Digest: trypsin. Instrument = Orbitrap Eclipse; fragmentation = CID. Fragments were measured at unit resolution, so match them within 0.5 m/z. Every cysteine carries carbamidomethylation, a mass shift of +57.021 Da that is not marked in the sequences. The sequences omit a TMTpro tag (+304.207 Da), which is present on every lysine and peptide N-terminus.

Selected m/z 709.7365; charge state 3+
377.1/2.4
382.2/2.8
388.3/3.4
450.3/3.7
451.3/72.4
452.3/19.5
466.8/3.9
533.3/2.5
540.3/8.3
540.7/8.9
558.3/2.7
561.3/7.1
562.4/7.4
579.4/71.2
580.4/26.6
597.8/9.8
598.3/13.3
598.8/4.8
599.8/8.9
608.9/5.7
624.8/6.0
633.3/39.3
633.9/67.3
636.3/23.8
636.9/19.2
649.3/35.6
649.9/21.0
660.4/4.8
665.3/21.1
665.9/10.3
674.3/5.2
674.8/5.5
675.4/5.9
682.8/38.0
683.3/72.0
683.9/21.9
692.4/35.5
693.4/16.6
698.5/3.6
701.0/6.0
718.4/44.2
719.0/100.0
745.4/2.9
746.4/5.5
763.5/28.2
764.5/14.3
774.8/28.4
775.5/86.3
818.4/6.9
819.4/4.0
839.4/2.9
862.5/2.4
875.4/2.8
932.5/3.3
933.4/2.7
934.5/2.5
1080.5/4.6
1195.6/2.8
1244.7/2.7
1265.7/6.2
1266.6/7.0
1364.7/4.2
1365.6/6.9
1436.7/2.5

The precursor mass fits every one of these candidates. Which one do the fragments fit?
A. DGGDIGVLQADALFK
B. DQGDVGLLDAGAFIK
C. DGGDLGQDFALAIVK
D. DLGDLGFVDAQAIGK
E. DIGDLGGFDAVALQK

The answer is E. Totals of matched b and y ions: 6 for A, 3 for B, 6 for C, 5 for D and 15 for E.

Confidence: 0.99
Peak labels: 382.2 (y4 2+), 451.3 (y1), 452.3 (y1 isotope), 466.8 (b7 2+), 533.3 (b2), 540.7 (b8 2+), 561.3 (y2-H2O), 579.4 (y2), 580.4 (y2 isotope), 597.8 (b9 2+), 633.3 (b10 2+), 675.4 (y3-NH3), 683.3 (b11 2+), 692.4 (y3), 693.4 (y3 isotope), 718.4 (b12 2+), 745.4 (y4-H2O), 746.4 (y4-NH3), 763.5 (y4), 764.5 (y4 isotope), 774.8 (b13 2+), 818.4 (b5), 819.4 (b5 isotope), 862.5 (y5), 875.4 (b6), 932.5 (b7), 1195.6 (y8), 1265.7 (b10), 1364.7 (b11)